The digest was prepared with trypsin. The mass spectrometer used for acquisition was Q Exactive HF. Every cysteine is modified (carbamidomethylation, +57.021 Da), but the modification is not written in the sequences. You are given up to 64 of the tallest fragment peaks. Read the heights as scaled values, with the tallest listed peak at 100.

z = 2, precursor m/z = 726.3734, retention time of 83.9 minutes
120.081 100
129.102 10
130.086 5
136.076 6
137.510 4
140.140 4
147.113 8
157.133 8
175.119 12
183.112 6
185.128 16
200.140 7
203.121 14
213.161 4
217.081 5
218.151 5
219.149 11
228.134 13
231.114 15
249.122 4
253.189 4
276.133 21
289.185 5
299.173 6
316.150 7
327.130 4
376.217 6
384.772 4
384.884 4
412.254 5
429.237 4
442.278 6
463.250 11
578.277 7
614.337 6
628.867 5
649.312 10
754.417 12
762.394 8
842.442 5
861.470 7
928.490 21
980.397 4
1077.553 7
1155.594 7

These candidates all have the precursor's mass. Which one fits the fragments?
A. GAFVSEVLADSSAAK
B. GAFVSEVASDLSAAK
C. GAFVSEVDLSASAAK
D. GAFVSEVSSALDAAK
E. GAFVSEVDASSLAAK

Selected: A, GAFVSEVLADSSAAK.

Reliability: very strong
Assigned peaks:
* 120.081 = imm(F)
* 276.133 = b3
* 185.128 = internal-LA
* 463.250 = y5
* 129.102 = y1-H2O
* 649.312 = y7
* 157.133 = internal-LA-CO
* 762.394 = y8
* 147.113 = y1
* 1077.553 = y11
* 861.470 = y9
* 578.277 = y6
* 200.140 = y2-H2O
* 316.150 = y7-H2O++
* 376.217 = y4
* 217.081 = internal-SE
* 289.185 = y3
* 130.086 = y1-NH3
* 218.151 = y2
* 213.161 = internal-VL
* 429.237 = internal-SEVL